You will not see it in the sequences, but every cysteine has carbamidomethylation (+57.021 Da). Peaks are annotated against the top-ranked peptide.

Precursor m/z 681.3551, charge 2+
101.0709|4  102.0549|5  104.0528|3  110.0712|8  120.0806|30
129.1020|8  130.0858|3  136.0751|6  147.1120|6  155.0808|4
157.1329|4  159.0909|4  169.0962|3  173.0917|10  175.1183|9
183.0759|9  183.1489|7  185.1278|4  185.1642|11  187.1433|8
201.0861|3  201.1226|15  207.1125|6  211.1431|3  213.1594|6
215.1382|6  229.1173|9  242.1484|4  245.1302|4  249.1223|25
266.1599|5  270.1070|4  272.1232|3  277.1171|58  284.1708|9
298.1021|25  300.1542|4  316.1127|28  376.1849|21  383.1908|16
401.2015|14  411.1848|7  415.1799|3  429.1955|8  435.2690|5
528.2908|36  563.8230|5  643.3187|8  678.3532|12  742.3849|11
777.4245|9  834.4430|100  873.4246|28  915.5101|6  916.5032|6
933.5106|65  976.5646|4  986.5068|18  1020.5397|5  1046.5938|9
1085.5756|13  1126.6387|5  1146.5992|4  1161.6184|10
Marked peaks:
E immonium	102.0549
M immonium	104.0528
H immonium	110.0712
F immonium	120.0806
y_1-H2O	129.1020
y_1-NH3	130.0858
y_1	147.1120
a_2	249.1223
y_2-H2O	266.1599
b_2	277.1171
y_2	284.1708
b_3	376.1849
y_4	528.2908
y_5	643.3187
y_6	742.3849
y_7	873.4246
y_8	986.5068
y_9	1085.5756
Putative IDs:
#1 FEVIMVDPFHK [good, 90%]
Molecular formula: C65H96N14O16S
Monoisotopic mass: 1360.6849 Da
Mass error: +7.9 ppm
Share of listed intensity explained: 37%
Backbone bonds with an ion: 8 of 10
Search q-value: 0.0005
From protein: Ribosomal protein L15 (LOC116306391, A0A6P8J417)
Residues: 162-172
Cleavage: one end was not made by the enzyme

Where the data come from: Species sampled: Actinia fragacea. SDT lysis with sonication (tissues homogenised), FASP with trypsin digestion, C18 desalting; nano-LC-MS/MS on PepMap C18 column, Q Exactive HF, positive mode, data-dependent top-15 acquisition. The sample: extract: SDT buffer protein extract, trypsin digest. Proteins were proteolysed with trypsin. Instrument = Q Exactive HF; fragmentation = HCD.